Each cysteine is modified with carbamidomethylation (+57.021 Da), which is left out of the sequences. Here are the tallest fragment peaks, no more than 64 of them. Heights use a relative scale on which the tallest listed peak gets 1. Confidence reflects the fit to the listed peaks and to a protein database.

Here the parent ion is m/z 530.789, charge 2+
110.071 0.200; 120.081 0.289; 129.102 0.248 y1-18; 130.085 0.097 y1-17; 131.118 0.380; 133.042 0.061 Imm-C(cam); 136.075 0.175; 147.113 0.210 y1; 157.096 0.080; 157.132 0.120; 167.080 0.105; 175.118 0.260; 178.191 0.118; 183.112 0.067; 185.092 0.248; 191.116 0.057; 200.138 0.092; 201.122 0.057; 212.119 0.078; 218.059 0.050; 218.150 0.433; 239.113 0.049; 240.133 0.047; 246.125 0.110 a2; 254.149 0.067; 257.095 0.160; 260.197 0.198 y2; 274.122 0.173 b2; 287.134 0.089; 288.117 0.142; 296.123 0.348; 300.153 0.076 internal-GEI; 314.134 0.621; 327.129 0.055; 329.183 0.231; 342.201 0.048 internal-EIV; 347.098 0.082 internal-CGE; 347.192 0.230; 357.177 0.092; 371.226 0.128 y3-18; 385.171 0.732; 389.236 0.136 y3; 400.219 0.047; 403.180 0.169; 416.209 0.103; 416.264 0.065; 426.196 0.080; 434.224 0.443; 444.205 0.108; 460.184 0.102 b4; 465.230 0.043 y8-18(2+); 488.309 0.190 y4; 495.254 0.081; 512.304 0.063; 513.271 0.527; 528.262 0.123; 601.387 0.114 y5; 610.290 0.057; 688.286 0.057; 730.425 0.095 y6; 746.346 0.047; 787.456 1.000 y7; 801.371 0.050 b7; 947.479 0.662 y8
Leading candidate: LCGEIVELK
Posterior probability: 0.99
Mods: only the fixed ones
Calculated monoisotopic mass: 1059.5634 Da
Intensity explained: 33%
Cleavages seen: 8 of 8
Precursor neutral mass: 1059.563 Da

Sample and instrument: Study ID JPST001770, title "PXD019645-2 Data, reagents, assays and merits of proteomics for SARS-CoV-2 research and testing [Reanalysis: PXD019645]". Enzymatic digestion was performed using trypsin. The measurements were made on Orbitrap Fusion Lumos.